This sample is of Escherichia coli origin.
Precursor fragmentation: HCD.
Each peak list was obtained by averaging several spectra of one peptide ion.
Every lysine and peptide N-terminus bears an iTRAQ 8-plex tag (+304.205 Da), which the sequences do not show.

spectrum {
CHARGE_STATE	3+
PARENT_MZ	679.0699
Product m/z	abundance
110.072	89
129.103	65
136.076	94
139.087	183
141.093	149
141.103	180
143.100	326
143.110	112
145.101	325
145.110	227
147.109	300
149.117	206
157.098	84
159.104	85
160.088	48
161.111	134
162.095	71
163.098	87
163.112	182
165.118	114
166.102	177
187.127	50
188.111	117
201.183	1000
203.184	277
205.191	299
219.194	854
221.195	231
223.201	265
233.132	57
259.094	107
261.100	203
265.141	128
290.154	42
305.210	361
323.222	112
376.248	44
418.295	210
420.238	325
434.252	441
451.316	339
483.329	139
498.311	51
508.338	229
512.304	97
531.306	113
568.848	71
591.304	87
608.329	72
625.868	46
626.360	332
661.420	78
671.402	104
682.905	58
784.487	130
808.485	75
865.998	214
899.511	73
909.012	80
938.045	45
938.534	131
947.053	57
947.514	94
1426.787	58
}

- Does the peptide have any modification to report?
  No, none.

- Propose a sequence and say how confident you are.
  DGNKLDLYGK, probability 99%

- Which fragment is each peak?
  whole tag (305.21), y1 (451.32), b6++ (626.36), b1 (420.24), y2 (508.34), y4 (784.49), y3 (671.40), b4++ (512.30), immonium Y (136.08), b3 (591.30), y9++ (808.49), y5 (899.51), b5++ (568.85), b7++ (682.91)

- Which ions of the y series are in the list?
  y1, y2, y3, y4, y5 and y9.

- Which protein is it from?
  Protein YddL (yddL, P77519), residues 28 to 37 (other genes whose proteins hold it: 3).

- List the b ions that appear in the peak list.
  b1, b3, b4, b5, b6 and b7.